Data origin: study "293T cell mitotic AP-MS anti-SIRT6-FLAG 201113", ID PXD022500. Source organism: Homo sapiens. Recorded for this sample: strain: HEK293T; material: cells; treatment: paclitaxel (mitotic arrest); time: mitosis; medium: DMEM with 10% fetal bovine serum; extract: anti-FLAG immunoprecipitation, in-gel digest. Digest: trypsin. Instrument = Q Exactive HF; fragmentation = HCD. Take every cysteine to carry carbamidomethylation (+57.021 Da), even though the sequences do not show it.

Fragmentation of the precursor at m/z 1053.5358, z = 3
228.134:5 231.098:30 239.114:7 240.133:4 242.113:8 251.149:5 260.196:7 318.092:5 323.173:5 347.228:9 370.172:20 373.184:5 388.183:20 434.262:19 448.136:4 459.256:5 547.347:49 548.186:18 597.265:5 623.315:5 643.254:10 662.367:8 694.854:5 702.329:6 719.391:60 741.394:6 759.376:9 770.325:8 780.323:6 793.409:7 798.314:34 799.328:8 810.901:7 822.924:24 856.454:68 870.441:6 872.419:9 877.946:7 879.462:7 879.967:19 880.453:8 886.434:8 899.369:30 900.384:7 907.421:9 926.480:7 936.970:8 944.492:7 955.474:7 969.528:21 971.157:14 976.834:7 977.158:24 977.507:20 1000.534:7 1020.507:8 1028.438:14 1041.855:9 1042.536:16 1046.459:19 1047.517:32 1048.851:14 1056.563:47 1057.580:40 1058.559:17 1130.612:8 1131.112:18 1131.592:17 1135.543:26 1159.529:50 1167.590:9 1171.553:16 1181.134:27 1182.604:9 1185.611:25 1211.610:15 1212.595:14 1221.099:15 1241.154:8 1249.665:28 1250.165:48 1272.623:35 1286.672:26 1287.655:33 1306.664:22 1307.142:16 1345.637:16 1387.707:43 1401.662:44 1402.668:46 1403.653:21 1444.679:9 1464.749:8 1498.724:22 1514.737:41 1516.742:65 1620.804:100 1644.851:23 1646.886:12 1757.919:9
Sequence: TESDDLHTFLLEIKETTESLHGDISSLK (99%)
Modifications: none | Formula: C137H220N34O51 | Calculated monoisotopic mass: 3157.5667 Da | Precursor mass error: +6.0 ppm | Share of listed intensity explained: 62% | Cleavages seen: 23 of 27 | Protein: Nuclear pore complex protein Nup214 (NUP214, P35658) | Position in protein: 742-769
Marked peaks:
* 231.098 = b2
* 239.114 = HT internal
* 251.149 = LH internal
* 260.196 = y2
* 318.092 = SDD internal
* 323.173 = y6-NH3²⁺
* 347.228 = y3
* 434.262 = y4
* 547.347 = y5
* 548.186 = b5
* 643.254 = b6-H2O
* 662.367 = y6
* 719.391 = y7
* 780.323 = b7-H2O
* 798.314 = b7
* 822.924 = y15²⁺
* 856.454 = y8
* 879.462 = y16²⁺
* 886.434 = b15²⁺
* 899.369 = b8
* 936.970 = b16²⁺
* 969.528 = y9
* 976.834 = y26³⁺
* 1000.534 = y18²⁺
* 1028.438 = b9-H2O
* 1046.459 = b9
* 1047.517 = parent-H2O³⁺
* 1056.563 = y10
* 1130.612 = y20²⁺
* 1131.112 = y20²⁺ iso1
* 1159.529 = b10
* 1167.590 = y11-H2O
* 1181.134 = y21²⁺
* 1185.611 = y11
* 1211.610 = b21-H2O²⁺
* 1241.154 = y22-NH3²⁺
* 1249.665 = y22²⁺
* 1250.165 = y22²⁺ iso1
* 1272.623 = b11
* 1286.672 = y12
* 1387.707 = y13
* 1401.662 = b12
* 1402.668 = b12 iso1
* 1464.749 = y26²⁺
* 1498.724 = y14-H2O
* 1514.737 = b13
* 1516.742 = y14
* 1644.851 = y15
* 1757.919 = y16